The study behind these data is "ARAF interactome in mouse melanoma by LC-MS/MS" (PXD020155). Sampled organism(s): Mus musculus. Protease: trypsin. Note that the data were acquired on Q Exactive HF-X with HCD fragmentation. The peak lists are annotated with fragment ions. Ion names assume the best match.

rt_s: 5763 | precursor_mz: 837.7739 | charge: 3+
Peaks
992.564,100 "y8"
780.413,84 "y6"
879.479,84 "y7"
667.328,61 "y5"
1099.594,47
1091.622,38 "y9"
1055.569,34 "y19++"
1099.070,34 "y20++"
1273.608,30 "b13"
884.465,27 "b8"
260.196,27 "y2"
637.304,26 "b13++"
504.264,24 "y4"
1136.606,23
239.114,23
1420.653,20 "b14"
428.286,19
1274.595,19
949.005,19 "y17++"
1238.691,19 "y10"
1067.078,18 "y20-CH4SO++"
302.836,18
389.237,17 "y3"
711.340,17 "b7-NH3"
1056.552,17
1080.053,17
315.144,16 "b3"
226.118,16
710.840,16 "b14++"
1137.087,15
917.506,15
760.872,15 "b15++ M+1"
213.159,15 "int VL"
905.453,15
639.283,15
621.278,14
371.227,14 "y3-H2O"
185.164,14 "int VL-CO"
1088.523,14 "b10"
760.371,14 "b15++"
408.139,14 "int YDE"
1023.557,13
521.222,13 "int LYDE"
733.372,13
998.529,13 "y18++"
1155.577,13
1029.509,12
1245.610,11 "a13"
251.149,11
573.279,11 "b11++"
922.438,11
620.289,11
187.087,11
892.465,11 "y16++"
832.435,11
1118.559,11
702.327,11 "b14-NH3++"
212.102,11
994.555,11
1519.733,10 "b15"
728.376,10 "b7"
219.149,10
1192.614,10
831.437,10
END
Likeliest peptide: GAWSNVLRGM[Oxidation]GGAFVLVLYDEIK (99%)
Modifications: oxidation on M10
Formula: C115H179N29O32S
Precursor error: +0.3 ppm
Cleavages seen: 17 of 22
Precursor neutral mass: 2510.300 Da